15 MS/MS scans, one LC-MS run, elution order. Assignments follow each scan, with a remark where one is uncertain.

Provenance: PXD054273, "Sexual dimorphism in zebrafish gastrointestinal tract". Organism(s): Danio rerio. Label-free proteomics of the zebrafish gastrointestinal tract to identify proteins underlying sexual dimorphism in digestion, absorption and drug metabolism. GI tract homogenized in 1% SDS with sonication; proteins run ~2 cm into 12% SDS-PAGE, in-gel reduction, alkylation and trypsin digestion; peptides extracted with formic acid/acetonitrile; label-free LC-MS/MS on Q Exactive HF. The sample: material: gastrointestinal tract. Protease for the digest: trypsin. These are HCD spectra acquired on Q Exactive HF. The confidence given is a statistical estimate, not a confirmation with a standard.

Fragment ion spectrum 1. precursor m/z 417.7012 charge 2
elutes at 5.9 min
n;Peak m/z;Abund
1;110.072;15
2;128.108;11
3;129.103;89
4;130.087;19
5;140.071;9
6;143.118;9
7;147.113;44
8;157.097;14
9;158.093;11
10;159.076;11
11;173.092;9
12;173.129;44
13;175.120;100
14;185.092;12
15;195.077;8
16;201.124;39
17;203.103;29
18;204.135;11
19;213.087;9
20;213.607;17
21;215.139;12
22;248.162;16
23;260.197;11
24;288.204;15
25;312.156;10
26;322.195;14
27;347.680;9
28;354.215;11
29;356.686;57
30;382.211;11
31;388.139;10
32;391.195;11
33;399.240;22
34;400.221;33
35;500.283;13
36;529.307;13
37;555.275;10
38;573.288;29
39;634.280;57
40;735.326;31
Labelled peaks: 175.12 = y1 +R; 391.20 = y3 +SE; 634.28 = y6 +GAD; 735.33 = y7 +T; 201.12 = b2 +VT; 158.09 = y1-NH3; 173.13 = a2
Top hit: VTGADSER
Match probability: 65%

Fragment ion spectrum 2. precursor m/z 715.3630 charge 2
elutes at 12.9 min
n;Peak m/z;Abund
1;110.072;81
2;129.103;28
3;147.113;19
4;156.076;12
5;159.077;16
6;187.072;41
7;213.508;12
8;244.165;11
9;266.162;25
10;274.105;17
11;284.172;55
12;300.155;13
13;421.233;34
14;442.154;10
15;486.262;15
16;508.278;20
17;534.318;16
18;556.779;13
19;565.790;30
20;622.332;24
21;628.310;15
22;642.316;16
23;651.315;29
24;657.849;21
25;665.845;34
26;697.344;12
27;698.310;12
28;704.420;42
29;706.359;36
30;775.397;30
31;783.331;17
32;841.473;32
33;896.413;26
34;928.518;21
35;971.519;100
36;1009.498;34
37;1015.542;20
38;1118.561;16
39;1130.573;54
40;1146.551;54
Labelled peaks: none made
Top hit: unknown

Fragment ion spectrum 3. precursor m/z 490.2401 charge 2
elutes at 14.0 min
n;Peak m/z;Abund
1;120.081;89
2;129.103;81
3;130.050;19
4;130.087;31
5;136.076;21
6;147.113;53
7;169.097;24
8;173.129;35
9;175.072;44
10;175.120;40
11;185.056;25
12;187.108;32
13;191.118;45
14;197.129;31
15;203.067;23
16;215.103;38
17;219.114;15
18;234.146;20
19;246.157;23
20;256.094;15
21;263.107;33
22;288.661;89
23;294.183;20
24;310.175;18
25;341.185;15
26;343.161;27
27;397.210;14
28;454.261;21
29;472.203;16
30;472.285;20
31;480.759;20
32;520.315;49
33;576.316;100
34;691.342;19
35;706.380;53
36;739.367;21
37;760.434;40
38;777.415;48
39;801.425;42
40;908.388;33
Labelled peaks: 147.11 = y1 +K; 310.18 = y2 +Y; 520.32 = y4 +PL; 706.38 = y6 +GE; 777.42 = y7 +A; 203.07 = b2 +DS; 129.10 = y1-H2O; 130.09 = y1-NH3; 185.06 = b2-H2O; 256.09 = b3-H2O; 175.07 = a2; 397.21 = int GEPL; 136.08 = immonium Y
Top hit: DSAGEPLYK
Match probability: 90%

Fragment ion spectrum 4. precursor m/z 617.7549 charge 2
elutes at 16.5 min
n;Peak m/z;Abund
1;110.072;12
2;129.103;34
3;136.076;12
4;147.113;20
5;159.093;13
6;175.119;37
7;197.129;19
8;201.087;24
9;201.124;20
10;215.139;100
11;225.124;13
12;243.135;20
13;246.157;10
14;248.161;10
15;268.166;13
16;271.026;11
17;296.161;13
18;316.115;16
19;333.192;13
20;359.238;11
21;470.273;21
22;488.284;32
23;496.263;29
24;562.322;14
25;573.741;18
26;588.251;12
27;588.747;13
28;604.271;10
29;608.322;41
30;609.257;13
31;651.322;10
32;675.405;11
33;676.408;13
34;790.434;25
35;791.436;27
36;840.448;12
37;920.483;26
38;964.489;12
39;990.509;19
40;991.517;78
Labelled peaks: none made
Top hit: no peptide assigned

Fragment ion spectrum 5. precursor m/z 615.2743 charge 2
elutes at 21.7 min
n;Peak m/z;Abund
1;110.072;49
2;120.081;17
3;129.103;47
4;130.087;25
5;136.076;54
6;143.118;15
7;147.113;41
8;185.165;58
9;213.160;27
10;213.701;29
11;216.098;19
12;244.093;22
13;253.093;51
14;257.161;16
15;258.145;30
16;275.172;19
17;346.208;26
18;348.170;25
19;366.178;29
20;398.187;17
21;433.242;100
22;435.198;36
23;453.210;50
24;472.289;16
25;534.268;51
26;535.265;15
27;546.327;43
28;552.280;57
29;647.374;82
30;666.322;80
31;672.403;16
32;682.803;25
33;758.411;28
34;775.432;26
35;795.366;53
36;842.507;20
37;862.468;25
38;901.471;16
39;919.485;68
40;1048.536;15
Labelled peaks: none made
Top hit: no confident match
Some peaks fit a peptide that may have been co-isolated: HDLSVNEEGSQTISAQK [z=3] - 147.11 = y1; 253.09 = b2; 275.17 = y2; 346.21 = y3; 366.18 = b3; 433.24 = y4; 453.21 = b4; 546.33 = y5; 552.28 = b5; 647.37 = y6; 666.32 = b6; 775.43 = y7; 795.37 = b7; 862.47 = y8; 919.49 = y9

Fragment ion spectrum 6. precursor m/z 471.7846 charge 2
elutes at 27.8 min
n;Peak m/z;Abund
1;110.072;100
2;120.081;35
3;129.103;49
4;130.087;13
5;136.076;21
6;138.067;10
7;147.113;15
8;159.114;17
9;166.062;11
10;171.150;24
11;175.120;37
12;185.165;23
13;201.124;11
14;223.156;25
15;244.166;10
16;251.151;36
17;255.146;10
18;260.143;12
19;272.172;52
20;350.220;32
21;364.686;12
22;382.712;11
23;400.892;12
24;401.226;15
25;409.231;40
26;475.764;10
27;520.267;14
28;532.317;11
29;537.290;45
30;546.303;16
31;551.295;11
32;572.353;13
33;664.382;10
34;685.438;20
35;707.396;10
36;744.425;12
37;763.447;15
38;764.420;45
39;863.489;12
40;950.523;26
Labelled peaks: none made
Top hit: no reliable match

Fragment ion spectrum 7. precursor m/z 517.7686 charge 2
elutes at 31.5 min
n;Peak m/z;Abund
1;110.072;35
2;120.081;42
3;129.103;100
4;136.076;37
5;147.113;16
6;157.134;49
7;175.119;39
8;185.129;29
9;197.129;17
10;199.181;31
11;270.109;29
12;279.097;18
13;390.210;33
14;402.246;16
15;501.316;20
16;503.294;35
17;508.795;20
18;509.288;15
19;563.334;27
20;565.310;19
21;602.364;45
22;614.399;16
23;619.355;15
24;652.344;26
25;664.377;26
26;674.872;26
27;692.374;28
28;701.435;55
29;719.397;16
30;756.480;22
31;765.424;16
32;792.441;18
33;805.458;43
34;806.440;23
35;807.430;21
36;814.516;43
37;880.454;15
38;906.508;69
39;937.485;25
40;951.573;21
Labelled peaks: none made
Top hit: unknown

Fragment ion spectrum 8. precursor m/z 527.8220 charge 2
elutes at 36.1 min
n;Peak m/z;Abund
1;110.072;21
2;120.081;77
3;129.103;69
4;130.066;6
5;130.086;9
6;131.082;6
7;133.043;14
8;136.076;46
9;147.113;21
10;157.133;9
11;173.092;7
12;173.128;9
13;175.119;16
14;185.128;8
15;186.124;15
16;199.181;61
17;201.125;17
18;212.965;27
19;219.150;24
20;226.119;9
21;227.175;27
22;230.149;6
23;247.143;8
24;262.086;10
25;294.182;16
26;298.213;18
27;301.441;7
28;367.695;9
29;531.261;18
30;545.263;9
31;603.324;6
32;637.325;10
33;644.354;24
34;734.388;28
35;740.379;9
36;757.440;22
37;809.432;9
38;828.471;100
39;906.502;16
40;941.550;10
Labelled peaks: 175.12 = y1 +R; 531.26 = y4 +NNQ; 644.35 = y5 +L; 757.44 = y6 +L; 828.47 = y7 +A; 941.55 = y8 +I; 227.18 = b2 +II; 298.21 = b3 +A; 199.18 = a2
Top hit: IIALLNNQR
Match probability: 95%

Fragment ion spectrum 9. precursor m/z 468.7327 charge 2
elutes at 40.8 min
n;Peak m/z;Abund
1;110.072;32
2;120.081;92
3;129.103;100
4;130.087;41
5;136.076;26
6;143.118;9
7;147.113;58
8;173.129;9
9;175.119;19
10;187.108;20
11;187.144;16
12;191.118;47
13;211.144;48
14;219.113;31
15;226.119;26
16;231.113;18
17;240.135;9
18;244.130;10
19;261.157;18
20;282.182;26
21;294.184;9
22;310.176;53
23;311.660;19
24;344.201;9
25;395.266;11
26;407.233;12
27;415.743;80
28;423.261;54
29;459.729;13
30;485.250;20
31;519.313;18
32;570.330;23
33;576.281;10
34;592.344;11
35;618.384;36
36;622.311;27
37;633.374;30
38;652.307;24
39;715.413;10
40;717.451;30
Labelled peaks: none made
Top hit: no confident match

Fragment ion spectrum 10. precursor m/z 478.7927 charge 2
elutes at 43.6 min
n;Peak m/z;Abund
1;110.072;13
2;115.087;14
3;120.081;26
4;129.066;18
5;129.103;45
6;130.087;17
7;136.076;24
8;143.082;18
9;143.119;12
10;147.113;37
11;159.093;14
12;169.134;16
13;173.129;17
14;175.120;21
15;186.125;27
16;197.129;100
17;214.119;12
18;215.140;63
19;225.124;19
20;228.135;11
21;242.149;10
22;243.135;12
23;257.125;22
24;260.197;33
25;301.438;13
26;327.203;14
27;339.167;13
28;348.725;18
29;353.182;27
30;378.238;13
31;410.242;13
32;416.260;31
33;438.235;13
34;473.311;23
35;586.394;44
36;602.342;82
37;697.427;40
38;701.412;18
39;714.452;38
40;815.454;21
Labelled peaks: 147.11 = y1 +K; 260.20 = y2 +L; 473.31 = y4 +NV; 586.39 = y5 +L; 714.45 = y6 +Q; 243.14 = b2 +EI; 129.10 = y1-H2O; 130.09 = y1-NH3; 697.43 = y6-NH3; 225.12 = b2-H2O; 353.18 = b3-H2O; 215.14 = a2; 327.20 = int LNV
Top hit: EIQLNVLK
Match probability: 95%
Probably co-isolated: AANVWGALR [z=2] - 143.08 = b2; 175.12 = y1; 257.13 = b3; 416.26 = y4; 602.34 = y5; 701.41 = y6; 815.45 = y7

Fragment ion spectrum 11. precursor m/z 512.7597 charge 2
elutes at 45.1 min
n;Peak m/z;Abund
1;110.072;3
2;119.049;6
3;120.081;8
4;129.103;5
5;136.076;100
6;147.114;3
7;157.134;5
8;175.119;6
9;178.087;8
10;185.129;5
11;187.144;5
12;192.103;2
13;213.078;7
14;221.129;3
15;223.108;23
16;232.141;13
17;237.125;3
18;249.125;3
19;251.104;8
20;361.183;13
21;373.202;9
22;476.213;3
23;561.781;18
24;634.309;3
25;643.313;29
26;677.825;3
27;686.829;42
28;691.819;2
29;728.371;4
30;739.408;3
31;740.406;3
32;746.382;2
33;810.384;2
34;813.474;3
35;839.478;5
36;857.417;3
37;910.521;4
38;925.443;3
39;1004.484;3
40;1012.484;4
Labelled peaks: none made
Top hit: no peptide assigned

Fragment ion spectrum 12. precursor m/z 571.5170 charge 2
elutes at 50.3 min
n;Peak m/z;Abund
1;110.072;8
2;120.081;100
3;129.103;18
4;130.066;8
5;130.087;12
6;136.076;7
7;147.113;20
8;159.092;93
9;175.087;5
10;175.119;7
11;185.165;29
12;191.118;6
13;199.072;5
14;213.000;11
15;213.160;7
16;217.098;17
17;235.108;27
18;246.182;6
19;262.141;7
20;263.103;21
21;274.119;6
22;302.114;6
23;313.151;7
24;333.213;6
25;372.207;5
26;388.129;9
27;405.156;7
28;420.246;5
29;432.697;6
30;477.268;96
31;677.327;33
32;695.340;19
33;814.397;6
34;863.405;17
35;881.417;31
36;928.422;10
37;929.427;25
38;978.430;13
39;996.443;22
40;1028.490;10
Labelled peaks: none made
Top hit: unknown

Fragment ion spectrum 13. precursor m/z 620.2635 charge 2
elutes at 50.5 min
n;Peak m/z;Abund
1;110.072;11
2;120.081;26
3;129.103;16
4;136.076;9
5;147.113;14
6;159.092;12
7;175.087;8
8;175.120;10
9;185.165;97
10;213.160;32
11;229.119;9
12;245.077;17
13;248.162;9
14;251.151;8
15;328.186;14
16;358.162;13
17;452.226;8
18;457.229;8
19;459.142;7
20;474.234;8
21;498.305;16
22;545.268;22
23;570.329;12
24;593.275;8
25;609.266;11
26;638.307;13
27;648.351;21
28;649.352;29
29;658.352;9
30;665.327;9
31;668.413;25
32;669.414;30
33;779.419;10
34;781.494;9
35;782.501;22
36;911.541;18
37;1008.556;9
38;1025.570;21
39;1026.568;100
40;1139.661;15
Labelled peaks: 175.12 = y1 +R; 452.23 = y3 +YN; 638.31 = y4 +W; 245.08 = b2 +ED; 136.08 = immonium Y; 159.09 = immonium W
Top hit: EDGGGWWYNR
Match probability: 75%
Probably co-isolated: VLDELGIHLTK [z=2] - 147.11 = y1; 213.16 = b2; 248.16 = y2; 328.19 = b3; 457.23 = b4; 498.31 = y4; 668.41 = y6; 781.49 = y7

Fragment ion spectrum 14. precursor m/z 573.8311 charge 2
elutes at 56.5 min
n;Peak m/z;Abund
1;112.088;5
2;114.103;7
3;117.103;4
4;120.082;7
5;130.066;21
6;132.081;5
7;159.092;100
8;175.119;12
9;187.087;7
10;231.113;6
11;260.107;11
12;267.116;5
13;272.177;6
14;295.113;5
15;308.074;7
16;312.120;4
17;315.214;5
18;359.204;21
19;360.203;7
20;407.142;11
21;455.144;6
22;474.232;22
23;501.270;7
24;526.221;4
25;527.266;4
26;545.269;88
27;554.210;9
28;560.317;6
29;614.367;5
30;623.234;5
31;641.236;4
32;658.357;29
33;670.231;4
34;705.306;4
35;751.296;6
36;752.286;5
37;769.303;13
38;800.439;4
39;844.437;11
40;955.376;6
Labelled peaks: 175.12 = y1 +R; 112.09 = immonium R-NH3
Top hit: AVPEYIVSLR
Match probability: 25%

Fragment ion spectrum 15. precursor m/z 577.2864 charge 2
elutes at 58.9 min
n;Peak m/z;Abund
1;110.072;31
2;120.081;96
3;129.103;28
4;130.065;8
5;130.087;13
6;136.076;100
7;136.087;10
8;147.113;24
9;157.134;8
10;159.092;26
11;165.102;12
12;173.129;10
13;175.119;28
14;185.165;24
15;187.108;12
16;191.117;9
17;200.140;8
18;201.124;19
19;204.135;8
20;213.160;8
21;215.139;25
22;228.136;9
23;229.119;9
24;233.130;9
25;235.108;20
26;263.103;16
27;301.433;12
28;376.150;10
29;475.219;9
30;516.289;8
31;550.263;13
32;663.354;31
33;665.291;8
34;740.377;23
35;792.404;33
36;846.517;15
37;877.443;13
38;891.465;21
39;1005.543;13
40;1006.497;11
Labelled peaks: 175.12 = y1 +R; 516.29 = y4 +NIN; 663.35 = y5 +F; 792.40 = y6 +E; 891.47 = y7 +V; 1006.50 = y8 +D; 263.10 = b2 +FD; 235.11 = a2; 120.08 = immonium F
Top hit: FDVEFNINR
Match probability: 95%